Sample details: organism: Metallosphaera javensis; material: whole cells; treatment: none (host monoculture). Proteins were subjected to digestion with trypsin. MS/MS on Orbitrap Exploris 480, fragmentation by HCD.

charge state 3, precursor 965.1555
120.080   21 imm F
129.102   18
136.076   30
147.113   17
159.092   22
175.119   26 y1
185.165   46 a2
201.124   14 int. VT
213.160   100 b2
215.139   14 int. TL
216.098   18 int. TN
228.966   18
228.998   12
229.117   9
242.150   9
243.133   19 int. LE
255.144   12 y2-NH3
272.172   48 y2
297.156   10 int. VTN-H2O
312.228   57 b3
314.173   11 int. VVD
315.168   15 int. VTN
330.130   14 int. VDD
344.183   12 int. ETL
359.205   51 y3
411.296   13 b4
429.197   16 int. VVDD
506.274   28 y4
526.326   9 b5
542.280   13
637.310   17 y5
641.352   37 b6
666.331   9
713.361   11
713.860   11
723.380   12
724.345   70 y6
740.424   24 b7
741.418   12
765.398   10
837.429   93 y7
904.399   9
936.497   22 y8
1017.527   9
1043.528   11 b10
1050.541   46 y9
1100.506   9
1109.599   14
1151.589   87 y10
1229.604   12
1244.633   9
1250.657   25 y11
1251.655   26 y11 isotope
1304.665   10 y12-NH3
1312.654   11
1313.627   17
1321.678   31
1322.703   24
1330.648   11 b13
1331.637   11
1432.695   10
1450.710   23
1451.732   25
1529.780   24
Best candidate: VLVVDDVSDTGETLEAVTNVISMFSPR
Assignment confidence: confident
Alternative assignments: nothing close
Modifications: none; Mass error: +0.7 ppm; Explained intensity: 69%